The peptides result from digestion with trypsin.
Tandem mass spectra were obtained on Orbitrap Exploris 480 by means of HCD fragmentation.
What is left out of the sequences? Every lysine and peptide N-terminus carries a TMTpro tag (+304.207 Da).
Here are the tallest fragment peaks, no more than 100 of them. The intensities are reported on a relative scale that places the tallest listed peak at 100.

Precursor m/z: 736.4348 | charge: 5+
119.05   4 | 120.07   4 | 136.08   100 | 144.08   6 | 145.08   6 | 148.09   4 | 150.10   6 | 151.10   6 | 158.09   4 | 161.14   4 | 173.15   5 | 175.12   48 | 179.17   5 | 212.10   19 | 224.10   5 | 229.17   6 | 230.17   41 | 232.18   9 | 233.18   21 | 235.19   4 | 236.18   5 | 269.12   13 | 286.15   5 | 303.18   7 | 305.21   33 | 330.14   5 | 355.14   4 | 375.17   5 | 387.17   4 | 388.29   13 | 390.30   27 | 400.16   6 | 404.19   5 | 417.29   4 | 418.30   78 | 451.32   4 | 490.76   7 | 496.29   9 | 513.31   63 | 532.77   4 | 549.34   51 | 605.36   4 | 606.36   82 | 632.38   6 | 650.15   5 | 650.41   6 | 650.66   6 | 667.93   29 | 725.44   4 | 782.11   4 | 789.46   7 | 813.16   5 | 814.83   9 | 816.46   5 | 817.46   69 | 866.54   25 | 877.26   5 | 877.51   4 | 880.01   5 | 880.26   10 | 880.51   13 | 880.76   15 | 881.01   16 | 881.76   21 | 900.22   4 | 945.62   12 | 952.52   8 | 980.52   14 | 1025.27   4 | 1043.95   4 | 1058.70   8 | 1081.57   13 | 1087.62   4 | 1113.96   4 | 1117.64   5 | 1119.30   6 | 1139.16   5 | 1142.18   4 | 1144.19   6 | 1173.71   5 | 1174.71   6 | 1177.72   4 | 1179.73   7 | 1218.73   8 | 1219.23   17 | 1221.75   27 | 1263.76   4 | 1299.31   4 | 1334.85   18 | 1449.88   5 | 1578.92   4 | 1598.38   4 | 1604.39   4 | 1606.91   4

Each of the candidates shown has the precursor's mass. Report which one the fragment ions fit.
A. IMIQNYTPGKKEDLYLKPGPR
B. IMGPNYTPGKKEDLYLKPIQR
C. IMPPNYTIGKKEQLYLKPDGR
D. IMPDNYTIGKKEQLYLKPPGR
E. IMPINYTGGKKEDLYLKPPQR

Choose B, IMGPNYTPGKKEDLYLKPIQR.

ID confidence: 0.99
Matched peaks:
175.12	y1
303.18	y2
513.31	y4
945.62	y5
1058.70	y6
1334.85	y8
667.93	y8 2+
1449.88	y9
725.44	y9 2+
1578.92	y10
1299.31	y14 2+
866.54	y14 3+
900.22	y15 3+
1043.95	y19 3+
1087.62	y20 3+
418.30	b1
549.34	b2
606.36	b3
817.46	b5
980.52	b6
1081.57	b7
782.11	b13 3+
158.09	y1-NH3
286.15	y2-NH3
496.29	y4-NH3
390.30	a1
789.46	a5
952.52	a6
212.10	int. PN
269.12	int. GPN
375.17	int. PNY
400.16	int. MGPN
1263.76	int. PGKKED
136.08	imm(Y)
305.21	whole tag